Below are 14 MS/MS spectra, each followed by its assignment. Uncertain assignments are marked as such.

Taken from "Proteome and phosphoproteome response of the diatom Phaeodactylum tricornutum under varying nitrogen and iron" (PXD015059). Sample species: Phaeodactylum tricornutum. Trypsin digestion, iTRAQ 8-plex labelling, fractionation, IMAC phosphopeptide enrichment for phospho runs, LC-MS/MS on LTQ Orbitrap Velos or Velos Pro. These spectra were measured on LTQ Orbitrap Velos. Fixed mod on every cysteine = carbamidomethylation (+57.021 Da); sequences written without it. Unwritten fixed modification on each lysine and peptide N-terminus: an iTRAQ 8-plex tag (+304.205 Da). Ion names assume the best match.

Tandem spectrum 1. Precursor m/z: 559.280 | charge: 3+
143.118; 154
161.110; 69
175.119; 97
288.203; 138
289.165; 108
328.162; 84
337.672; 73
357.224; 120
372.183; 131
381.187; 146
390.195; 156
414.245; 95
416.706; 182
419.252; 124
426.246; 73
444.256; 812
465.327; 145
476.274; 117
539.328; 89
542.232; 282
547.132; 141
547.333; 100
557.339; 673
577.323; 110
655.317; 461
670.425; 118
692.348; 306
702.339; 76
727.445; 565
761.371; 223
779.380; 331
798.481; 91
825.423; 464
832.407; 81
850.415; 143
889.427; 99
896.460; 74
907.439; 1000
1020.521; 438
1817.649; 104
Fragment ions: -
First choice: no confident match
Precursor neutral mass: 1674.818 Da

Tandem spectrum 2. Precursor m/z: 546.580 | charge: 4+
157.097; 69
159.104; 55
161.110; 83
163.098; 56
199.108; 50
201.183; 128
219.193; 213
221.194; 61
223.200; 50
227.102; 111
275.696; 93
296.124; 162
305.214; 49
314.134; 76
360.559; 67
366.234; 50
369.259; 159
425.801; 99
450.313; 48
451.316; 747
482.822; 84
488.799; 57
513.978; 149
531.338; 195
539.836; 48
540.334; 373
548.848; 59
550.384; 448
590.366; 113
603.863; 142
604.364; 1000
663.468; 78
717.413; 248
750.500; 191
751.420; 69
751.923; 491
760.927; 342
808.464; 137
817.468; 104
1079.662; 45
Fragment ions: 604.364 -> b5^2, 451.316 -> y1, 751.923 -> b8-H2O^2, 550.384 -> y2, 540.334 -> b4^2, 760.927 -> b8^2, 717.413 -> b7^2, 750.500 -> y4, 296.124 -> internal PES-H2O, 369.259 -> b1^2, 808.464 -> b9-H2O^2, 227.102 -> internal PE, 817.468 -> b9^2, 425.801 -> b2^2, 275.696 -> y2^2, 482.822 -> b3^2, 663.468 -> y3, 314.134 -> internal PES, 488.799 -> y6^2, 199.108 -> internal PE-CO, 305.214 -> whole tag, 1079.662 -> b4
First choice: KLNDQPESLVK
Confidence: 99%
Matched intensity: 76%
Precursor neutral mass: 2182.291 Da

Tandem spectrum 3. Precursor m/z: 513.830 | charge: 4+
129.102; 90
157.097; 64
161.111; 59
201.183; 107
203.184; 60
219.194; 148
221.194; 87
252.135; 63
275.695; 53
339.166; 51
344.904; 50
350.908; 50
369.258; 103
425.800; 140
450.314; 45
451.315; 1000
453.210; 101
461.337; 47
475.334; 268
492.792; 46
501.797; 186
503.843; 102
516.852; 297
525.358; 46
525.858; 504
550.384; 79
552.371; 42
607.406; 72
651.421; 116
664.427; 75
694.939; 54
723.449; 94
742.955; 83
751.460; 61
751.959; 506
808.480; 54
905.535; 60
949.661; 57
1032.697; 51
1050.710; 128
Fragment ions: 451.315 -> y1, 751.959 -> b10^2, 525.858 -> b4^2, 516.852 -> b4-H2O^2, 475.334 -> b3^2, 501.797 -> y8^2, 425.800 -> b2^2, 1050.710 -> b4, 651.421 -> b7^2, 369.258 -> b1^2, 453.210 -> internal PPGSGG, 723.449 -> b9^2, 129.102 -> internal GV-CO, 742.955 -> b10-H2O^2, 550.384 -> y2, 664.427 -> y4, 607.406 -> y3, 157.097 -> internal GV, 252.135 -> internal PPG, 751.460 -> y5, 905.535 -> y7, 949.661 -> b3, 808.480 -> y6, 694.939 -> b8^2, 275.695 -> y2^2, 339.166 -> internal PPGS, 1032.697 -> b4-H2O, 492.792 -> y8-H2O^2
First choice: KLVTPPGSGGVK
Confidence: 99%
Matched intensity: 84%
Precursor neutral mass: 2051.291 Da

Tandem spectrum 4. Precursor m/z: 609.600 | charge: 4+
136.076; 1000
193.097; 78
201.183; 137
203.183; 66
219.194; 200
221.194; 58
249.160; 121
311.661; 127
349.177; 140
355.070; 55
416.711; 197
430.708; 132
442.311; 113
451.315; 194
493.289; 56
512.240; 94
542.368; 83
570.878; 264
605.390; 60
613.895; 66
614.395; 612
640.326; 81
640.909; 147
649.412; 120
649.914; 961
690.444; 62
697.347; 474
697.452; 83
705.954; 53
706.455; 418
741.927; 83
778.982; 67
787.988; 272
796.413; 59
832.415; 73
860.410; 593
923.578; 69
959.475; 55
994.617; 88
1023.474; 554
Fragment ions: 136.076 -> immonium Y, 649.914 -> y7^2, 614.395 -> y6^2, 860.410 -> b5, 1023.474 -> b6, 697.347 -> b4, 706.455 -> y8^2, 787.988 -> y9^2, 570.878 -> y5^2, 451.315 -> y1, 640.909 -> y7-H2O^2, 442.311 -> y2^2, 697.452 -> y8-H2O^2, 542.368 -> y4^2, 640.326 -> b3, 832.415 -> a5, 778.982 -> y9-H2O^2, 690.444 -> internal GTVK, 605.390 -> y6-H2O^2, 796.413 -> b5-CH4SO, 493.289 -> b2, 959.475 -> b6-CH4SO
First choice: STM(+15.99)GYYIASGTVKK at M+1
Confidence: 99%
Matched intensity: 77%
Precursor neutral mass: 2434.371 Da (M+1 peak)

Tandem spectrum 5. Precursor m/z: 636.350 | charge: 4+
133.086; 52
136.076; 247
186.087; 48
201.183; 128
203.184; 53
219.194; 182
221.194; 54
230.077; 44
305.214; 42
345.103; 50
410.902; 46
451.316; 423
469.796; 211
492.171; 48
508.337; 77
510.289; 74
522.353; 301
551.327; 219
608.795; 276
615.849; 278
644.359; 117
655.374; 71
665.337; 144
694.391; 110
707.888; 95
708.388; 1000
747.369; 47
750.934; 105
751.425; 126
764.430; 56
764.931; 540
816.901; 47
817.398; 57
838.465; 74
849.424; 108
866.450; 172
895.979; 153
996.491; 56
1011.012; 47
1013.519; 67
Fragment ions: 708.388 -> b8^2, 764.931 -> b9^2, 451.316 -> y1, 522.353 -> y2, 615.849 -> b6^2, 136.076 -> immonium Y, 551.327 -> b5^2, 469.796 -> b4^2, 866.450 -> y5, 895.979 -> b11^2, 751.425 -> y4, 644.359 -> b7^2, 849.424 -> y5-NH3, 838.465 -> b10^2, 1013.519 -> y6, 996.491 -> y6-NH3, 345.103 -> internal DND, 186.087 -> internal GQ, 492.171 -> internal FDND, 230.077 -> internal DN, 305.214 -> whole tag
First choice: SGGKYEGQLFDNDAK at M+1
Confidence: 99%
Matched intensity: 72%
Precursor neutral mass: 2541.371 Da (M+1 peak)

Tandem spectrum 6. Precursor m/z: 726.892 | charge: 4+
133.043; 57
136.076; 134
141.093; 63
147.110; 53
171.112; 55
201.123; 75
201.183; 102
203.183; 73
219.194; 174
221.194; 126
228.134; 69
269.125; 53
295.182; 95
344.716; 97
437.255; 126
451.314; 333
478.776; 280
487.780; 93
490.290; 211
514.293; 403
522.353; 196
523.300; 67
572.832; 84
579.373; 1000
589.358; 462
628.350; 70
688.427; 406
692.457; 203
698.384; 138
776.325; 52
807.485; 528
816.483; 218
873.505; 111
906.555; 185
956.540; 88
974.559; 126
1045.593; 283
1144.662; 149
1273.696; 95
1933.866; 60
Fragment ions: 579.373 -> y3, 807.485 -> y5, 589.358 -> b3, 688.427 -> b4, 451.314 -> y1, 1045.593 -> b8, 816.483 -> b5, 490.290 -> b2, 692.457 -> y4, 522.353 -> y2, 906.555 -> y6, 1144.662 -> b9, 136.076 -> immonium Y, 974.559 -> b7, 873.505 -> b6, 1273.696 -> b10, 956.540 -> b7-H2O, 228.134 -> internal VQ, 133.043 -> immonium C(cam), 171.112 -> internal AV
First choice: NAVVQGTAVEYSGSGCLVDIGAK at M+1
Confidence: 99%
Matched intensity: 68%
Precursor neutral mass: 2903.539 Da (M+1 peak)

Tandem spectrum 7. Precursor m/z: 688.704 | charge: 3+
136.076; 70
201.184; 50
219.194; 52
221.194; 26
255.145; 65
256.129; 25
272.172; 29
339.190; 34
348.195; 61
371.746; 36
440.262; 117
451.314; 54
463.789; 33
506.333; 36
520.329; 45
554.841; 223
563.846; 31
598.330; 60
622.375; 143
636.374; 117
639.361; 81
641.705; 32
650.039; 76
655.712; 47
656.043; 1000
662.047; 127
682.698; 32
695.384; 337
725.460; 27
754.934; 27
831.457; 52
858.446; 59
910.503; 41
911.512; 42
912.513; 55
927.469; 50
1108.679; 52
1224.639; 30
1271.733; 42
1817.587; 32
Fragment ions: 656.043 -> precursor-H3PO4^3, 695.384 -> y7, 554.841 -> b8-H3PO4^2, 440.262 -> y4, 636.374 -> b9-H3PO4^2, 136.076 -> immonium Y, 255.145 -> y2-NH3, 348.195 -> y7^2, 598.330 -> y6, 858.446 -> y8, 1108.679 -> b8-H3PO4, 927.469 -> y9-H3PO4, 520.329 -> b7^2, 1271.733 -> b9-H3PO4, 371.746 -> b4^2, 339.190 -> y7-H2O^2, 463.789 -> b6^2, 682.698 -> precursor-H2O^3, 1224.639 -> y12-H3PO4, 272.172 -> y2, 725.460 -> b4-NH3, 256.129 -> internal APS
First choice: IRPAPSLS(+79.97)YPGTPAPR
Confidence: 99%
Matched intensity: 72%
Precursor neutral mass: 2063.090 Da

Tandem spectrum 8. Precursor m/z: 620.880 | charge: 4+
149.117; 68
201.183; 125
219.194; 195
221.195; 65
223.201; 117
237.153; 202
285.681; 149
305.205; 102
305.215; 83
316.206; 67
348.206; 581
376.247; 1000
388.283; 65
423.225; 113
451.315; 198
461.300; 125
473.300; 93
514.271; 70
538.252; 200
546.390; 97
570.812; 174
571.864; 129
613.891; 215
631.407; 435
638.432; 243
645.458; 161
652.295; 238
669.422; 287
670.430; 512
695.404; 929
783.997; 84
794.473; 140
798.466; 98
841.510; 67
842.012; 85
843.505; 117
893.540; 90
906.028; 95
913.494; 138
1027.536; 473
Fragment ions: 376.247 -> b1, 695.404 -> y3, 348.206 -> y3^2, 670.430 -> y6^2, 1027.536 -> b7, 631.407 -> y3-CH4SO, 669.422 -> b4, 638.432 -> y6-CH4SO^2, 652.295 -> internal PPVEDN, 613.891 -> y5^2, 538.252 -> internal PPVED, 451.315 -> y1, 645.458 -> internal LKV, 794.473 -> y4, 913.494 -> b6, 843.505 -> b10^2, 423.225 -> internal PPVE, 798.466 -> b5, 546.390 -> internal LK, 906.028 -> y10^2, 473.300 -> b2, 842.012 -> y9^2 M+1, 783.997 -> y8^2, 305.215 -> whole tag, 316.206 -> y3-CH4SO^2, 841.510 -> y9^2
First choice: APPVEDNILKVPM(+15.99)K at M+1
Confidence: 90%
Other candidates: APPVEDNILKVP(+15.99)MK at M+1 (5%)
Localization is not certain.
Matched intensity: 80%
Precursor neutral mass: 2479.491 Da (M+1 peak)

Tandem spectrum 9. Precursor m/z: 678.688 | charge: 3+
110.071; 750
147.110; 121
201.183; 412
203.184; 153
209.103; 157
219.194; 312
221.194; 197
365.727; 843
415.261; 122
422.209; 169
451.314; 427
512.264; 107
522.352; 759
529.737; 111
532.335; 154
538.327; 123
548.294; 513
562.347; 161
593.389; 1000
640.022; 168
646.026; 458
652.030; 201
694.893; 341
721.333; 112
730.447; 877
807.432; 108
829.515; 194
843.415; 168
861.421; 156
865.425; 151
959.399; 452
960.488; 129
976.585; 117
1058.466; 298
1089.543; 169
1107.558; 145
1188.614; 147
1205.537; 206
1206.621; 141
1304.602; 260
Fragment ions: 593.389 -> y3, 730.447 -> y4, 365.727 -> y4^2, 522.352 -> y2, 110.071 -> immonium H, 548.294 -> b3-H3PO4, 646.026 -> precursor-H3PO4^3, 959.399 -> b6, 451.314 -> y1, 694.893 -> y10^2, 1058.466 -> b7, 1304.602 -> b9, 1205.537 -> b8, 829.515 -> y5, 209.103 -> internal HA, 861.421 -> b6-H3PO4, 1107.558 -> b8-H3PO4, 1206.621 -> b9-H3PO4, 960.488 -> b7-H3PO4, 538.327 -> y7^2, 415.261 -> y5^2, 976.585 -> y6, 721.333 -> b10^2
First choice: SSS(+79.97)PTDVFVHAAK
Confidence: 55%
Other candidates: S(+79.97)SSPTDVFVHAAK (25%); SS(+79.97)SPTDVFVHAAK (15%)
Localization is not certain.
Precursor neutral mass: 2033.042 Da

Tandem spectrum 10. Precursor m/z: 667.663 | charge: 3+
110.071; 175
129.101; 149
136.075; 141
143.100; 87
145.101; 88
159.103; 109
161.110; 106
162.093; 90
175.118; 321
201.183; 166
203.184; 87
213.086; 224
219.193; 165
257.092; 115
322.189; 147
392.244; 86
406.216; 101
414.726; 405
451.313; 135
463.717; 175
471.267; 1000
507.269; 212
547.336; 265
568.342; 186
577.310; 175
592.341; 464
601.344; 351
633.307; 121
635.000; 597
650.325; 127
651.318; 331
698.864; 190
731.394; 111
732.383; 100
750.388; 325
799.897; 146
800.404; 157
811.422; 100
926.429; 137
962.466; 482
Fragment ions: 471.267 -> y8-H3PO4^2, 635.000 -> precursor-H3PO4^3, 962.466 -> b7, 414.726 -> y7-H3PO4^2, 651.318 -> b4, 750.388 -> b5, 175.118 -> y1, 213.086 -> internal PD, 507.269 -> b2, 698.864 -> y13-H3PO4^2, 463.717 -> y7^2, 577.310 -> y10-H3PO4^2, 322.189 -> y2, 926.429 -> y7, 633.307 -> b4-H2O, 731.394 -> y6-H3PO4, 732.383 -> b5-H2O, 392.244 -> b1
First choice: SDGSVPDLPPSRS(+79.97)FR
Confidence: 65%
Other candidates: SDGSVPDLPPS(+79.97)RSFR (35%)
Localization is not certain.
Precursor neutral mass: 1999.967 Da

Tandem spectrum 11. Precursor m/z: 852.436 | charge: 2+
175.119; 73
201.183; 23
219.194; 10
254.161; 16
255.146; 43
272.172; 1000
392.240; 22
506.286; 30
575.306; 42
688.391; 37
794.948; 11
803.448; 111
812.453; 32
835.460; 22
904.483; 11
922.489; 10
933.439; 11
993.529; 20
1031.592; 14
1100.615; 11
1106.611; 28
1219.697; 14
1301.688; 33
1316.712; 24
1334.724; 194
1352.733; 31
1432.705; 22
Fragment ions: 272.172 -> y2, 1334.724 -> b10-H3PO4, 803.448 -> precursor-H3PO4^2, 175.119 -> y1, 255.146 -> y2-NH3, 575.306 -> b3-H3PO4, 688.391 -> b4-H3PO4, 506.286 -> b2, 1106.611 -> b8-H3PO4, 1432.705 -> b10, 392.240 -> b1, 835.460 -> b5-H3PO4, 993.529 -> b7-H3PO4, 254.161 -> y2-H2O, 1031.592 -> y9, 1219.697 -> b9-H3PO4, 1100.615 -> y10-H3PO4, 933.439 -> b5, 922.489 -> b6-H3PO4
First choice: SNS(+79.97)LFSALLDPR
Confidence: 99%
Matched intensity: 91%
Precursor neutral mass: 1702.857 Da

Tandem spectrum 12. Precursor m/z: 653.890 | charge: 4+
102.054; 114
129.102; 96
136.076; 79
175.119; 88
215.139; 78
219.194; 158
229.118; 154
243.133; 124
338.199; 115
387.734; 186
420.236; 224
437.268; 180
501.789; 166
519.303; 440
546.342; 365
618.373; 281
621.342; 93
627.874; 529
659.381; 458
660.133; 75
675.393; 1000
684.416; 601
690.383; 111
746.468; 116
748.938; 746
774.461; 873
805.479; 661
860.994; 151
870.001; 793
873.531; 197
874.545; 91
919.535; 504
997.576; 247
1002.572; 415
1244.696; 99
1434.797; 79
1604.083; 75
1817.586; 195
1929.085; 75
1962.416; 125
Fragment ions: 675.393 -> b4, 774.461 -> b5, 870.001 -> y12^2, 748.938 -> y10^2, 805.479 -> y11^2, 684.416 -> y9^2, 627.874 -> y8^2, 919.535 -> y13^2, 659.381 -> y6, 519.303 -> b2, 1002.572 -> b7, 546.342 -> y7^2, 618.373 -> b3, 997.576 -> y15^2, 420.236 -> b1, 873.531 -> b6, 229.118 -> internal VE, 860.994 -> y12-H2O^2, 243.133 -> internal EL, 746.468 -> a5, 102.054 -> immonium E, 1244.696 -> b9, 874.545 -> b6 M+1, 175.119 -> y1, 136.076 -> immonium Y, 215.139 -> internal TI
First choice: DVVGVVELELYKGNVTIR at M+1
Confidence: 99%
Matched intensity: 84%
Precursor neutral mass: 2611.531 Da (M+1 peak)

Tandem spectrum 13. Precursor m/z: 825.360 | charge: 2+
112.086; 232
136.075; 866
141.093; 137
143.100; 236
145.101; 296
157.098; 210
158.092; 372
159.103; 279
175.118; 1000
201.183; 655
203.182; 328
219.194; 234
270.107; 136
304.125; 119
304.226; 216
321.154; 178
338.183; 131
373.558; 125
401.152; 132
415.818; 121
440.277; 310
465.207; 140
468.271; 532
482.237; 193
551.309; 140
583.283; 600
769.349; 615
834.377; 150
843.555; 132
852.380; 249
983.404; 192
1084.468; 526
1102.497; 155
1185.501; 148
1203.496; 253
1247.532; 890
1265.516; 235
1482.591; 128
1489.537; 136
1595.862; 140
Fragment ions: 175.118 -> y1, 136.075 -> immonium Y, 769.349 -> y7, 583.283 -> y5, 468.271 -> b1, 1084.468 -> y10-H3PO4, 158.092 -> y1-NH3, 440.277 -> a1, 852.380 -> y8-H3PO4, 112.086 -> immonium R-NH3, 482.237 -> y4, 321.154 -> y2-NH3, 465.207 -> y4-NH3, 551.309 -> b2-H2O, 338.183 -> y2
First choice: YTMT(+79.97)GETGSYR
Confidence: 90%
Other candidates: YT(+79.97)MTGETGSYR (5%)
Localization is not certain.
Matched intensity: 51%
Precursor neutral mass: 1648.705 Da

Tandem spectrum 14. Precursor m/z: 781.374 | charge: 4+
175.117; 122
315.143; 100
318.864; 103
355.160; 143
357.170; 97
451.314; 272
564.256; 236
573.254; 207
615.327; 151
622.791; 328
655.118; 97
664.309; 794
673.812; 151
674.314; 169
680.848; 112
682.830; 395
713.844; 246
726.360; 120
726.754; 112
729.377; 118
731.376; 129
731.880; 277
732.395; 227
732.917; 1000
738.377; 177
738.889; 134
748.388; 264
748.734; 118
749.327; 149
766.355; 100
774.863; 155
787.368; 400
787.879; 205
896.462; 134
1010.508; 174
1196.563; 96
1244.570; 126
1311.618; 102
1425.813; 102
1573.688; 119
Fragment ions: -
First choice: unidentified
Precursor neutral mass: 3121.467 Da